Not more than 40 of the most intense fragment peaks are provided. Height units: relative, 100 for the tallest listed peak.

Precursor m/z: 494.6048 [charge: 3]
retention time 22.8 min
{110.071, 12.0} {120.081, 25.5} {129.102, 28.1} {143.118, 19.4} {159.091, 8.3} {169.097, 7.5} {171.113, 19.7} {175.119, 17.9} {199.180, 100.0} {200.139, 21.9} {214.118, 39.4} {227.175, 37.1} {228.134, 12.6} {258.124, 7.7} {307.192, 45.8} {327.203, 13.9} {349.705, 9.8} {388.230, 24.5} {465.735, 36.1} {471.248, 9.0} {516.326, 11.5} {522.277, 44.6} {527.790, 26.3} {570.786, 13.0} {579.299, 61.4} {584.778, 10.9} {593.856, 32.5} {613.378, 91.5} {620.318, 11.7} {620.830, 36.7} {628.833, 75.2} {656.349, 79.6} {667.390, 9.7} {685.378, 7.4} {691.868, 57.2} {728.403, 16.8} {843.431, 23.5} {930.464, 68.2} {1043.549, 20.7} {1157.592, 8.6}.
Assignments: 175.119 -> y1, 349.705 -> y6 2+, 471.248 -> y8 2+, 527.790 -> y9 2+, 620.830 -> y10 2+, 656.349 -> y11 2+, 691.868 -> y12 2+, 171.113 -> b2, 143.118 -> a2, 159.091 -> W immonium
First choice: VAAWIQDRVGPNR
Assignment confidence: confident, 99%
Matched intensity: 24%
Cleavages seen: 7 of 12
From protein: NADH-quinone oxidoreductase subunit H (nuoH, B2ULY6)
Protein's organism: Akkermansia muciniphila
Order not shown by the fragments: Q6-D7, R8-N12

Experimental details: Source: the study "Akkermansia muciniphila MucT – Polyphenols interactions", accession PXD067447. Species of origin: Akkermansia muciniphila ATCC BAA-835. The sample: strain: MucT (ATCC BAA-835); material: cells; medium: basal medium; treatment: vehicle control; time: 21 h. Digested with trypsin. For these measurements the instrument was Orbitrap Exploris 480 and fragmentation was done by HCD.